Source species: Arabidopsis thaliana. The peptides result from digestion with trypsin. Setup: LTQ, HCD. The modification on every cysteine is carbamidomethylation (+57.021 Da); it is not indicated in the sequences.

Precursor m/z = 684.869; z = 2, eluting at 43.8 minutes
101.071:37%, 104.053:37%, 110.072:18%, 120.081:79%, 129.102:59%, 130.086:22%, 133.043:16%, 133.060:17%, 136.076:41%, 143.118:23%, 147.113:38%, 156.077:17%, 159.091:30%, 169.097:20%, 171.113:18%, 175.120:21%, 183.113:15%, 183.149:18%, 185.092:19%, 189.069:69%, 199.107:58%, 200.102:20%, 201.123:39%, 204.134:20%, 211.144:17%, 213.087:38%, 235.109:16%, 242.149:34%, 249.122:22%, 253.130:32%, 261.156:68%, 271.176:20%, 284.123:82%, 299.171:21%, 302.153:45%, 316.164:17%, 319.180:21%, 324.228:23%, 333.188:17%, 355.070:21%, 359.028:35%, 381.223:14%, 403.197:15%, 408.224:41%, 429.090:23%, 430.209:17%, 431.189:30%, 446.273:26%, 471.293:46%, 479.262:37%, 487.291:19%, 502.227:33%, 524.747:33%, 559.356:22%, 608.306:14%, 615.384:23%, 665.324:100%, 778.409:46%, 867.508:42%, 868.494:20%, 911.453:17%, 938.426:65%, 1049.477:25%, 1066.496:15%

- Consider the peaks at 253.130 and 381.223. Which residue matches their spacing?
  Difference 128.093, in line with lysine (K) (residue mass 128.095).

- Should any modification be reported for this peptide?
  No, none.

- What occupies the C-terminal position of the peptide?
  Histidine, written H.

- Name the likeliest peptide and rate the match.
  - DPAFAPLLYKPH - high, 99%

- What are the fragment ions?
  m/z 156.077: y1 +H
m/z 253.130: y2 +P
m/z 381.223: y3 +K
m/z 867.508: y7
m/z 213.087: b2 +DP
m/z 284.123: b3 +A
m/z 431.189: b4 +F
m/z 502.227: b5 +A
m/z 185.092: a2
m/z 403.197: a4
m/z 316.164: internal PAF
m/z 324.228: internal PLL
m/z 487.291: internal PLLY
m/z 615.384: internal PLLYK
m/z 110.072: immonium H
m/z 120.081: immonium F
m/z 136.076: immonium Y

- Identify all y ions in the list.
  y1, y2, y3 and y7.